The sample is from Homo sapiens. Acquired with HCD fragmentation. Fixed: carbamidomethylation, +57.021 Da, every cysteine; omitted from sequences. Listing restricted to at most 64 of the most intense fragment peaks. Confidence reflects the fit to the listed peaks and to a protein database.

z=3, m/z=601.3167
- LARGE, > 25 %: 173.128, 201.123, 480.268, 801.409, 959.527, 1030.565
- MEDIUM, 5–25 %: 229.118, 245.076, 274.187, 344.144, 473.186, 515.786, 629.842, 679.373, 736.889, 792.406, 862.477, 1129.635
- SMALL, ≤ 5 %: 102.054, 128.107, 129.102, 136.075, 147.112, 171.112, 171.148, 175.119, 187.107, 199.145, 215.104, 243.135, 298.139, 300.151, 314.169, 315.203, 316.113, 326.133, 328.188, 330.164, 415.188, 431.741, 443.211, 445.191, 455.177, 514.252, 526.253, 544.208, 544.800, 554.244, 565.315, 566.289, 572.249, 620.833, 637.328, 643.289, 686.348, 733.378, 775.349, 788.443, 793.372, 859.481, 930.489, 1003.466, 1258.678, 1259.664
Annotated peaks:
immonium E 102.05
immonium Y 136.08
int VA 171.11
a2 173.13
y1 175.12
int DV-CO 187.11
b2 201.12
int DV 215.10
int VE 229.12
int IE 243.14
int ED 245.08
y2 274.19
int EDV-H2O 326.13
int VEV 328.19
b3 330.16
int EDV 344.14
y7 2+ 431.74
int DVEV 443.21
b4 445.19
int EDVE 473.19
y8 2+ 480.27
y9 2+ 515.79
b5-H2O 526.25
y10 2+ 565.32
y4 566.29
y11-H2O 2+ 620.83
y11 2+ 629.84
y5 637.33
y12 2+ 679.37
int PPKAYE 686.35
y13 2+ 736.89
y14-H2O 2+ 792.41
y14 2+ 801.41
y7 862.48
y8 959.53
y9 1030.57
y10 1129.64
y11 1258.68
Interpretation: SIEDVEVAPPKAYEVR (99%)
Chemical formula: C80H128N20O27 | Calculated mass: 1800.9258 Da | Source protein: All-trans-retinol dehydrogenase [NAD(+)] ADH1B (ADH1B, P00325) | Measured neutral mass: 1800.928 Da | Order taken from the database: S1-I2, P10-K11, Y13-E14